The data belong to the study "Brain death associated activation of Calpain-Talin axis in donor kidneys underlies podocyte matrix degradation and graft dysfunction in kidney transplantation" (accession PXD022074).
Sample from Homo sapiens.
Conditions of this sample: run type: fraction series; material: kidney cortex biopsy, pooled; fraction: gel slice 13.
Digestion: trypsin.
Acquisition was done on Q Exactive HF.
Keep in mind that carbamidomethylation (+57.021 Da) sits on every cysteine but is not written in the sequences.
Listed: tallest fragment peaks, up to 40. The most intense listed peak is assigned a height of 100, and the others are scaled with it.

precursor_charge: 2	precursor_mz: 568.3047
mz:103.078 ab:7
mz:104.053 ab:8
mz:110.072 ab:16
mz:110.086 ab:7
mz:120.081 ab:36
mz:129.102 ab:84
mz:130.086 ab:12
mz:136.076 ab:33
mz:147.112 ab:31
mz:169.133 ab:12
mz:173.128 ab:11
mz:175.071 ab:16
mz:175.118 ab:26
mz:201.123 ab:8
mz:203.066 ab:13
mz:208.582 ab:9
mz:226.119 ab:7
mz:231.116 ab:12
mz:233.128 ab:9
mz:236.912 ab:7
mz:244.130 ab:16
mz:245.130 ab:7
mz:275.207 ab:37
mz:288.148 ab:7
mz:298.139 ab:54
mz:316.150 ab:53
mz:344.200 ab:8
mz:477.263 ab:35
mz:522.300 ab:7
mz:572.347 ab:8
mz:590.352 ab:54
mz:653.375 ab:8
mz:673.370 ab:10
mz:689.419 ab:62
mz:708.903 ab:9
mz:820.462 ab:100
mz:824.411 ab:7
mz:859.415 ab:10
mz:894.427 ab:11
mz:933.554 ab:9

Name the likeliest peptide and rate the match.
DSIMVLSDKK
Posterior probability: 99%

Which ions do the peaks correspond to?
104.053	imm M
129.102	y1-H2O
130.086	y1-NH3
147.112	y1
173.128	int. SI-CO
175.071	a2
201.123	int. SI
203.066	b2
231.116	int. MV
244.130	int. DK
245.130	int. IM
275.207	y2
298.139	b3-H2O
316.150	b3
344.200	int. IMV
477.263	y4
572.347	y5-H2O
590.352	y5
689.419	y6
820.462	y7
933.554	y8